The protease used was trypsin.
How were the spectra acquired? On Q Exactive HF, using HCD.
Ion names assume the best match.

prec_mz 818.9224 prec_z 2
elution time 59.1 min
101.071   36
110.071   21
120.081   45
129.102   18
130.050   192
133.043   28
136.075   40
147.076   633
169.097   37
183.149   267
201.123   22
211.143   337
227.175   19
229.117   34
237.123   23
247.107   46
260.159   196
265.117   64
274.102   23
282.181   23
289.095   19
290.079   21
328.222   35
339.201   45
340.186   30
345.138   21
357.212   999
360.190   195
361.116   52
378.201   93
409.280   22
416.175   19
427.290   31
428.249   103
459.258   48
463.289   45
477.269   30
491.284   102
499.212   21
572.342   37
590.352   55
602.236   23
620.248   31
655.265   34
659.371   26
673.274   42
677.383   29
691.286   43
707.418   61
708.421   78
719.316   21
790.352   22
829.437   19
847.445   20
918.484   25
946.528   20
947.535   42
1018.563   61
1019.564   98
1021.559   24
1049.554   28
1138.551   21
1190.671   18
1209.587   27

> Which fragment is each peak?
y1 at 147.08 | y2 at 260.16 | y3 at 357.21 | y4 at 428.25 | b2 at 265.12 | b3 at 378.20 | b4 at 491.28 | b5 at 590.35 | b6 at 677.38 | b11 at 1138.55 | b12 at 1209.59 | y1-NH3 at 130.05 | y3-H2O at 339.20 | y3-NH3 at 340.19 | b2-H2O at 247.11 | b3-H2O at 360.19 | b5-H2O at 572.34 | b6-H2O at 659.37 | b8-H2O at 847.45 | b9-H2O at 918.48 | a2 at 237.12 | a4 at 463.29 | internal AP at 169.10 | internal PL-CO at 183.15 | internal PL at 211.14 | internal II at 227.18 | internal ASD at 274.10 | internal APL at 282.18 | internal TII at 328.22 | internal ASDA at 345.14 | internal TIIV at 427.29 | imm Q at 101.07 | imm Y at 136.08

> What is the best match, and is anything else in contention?
YTIIVSSTASDAAPLQ - 99%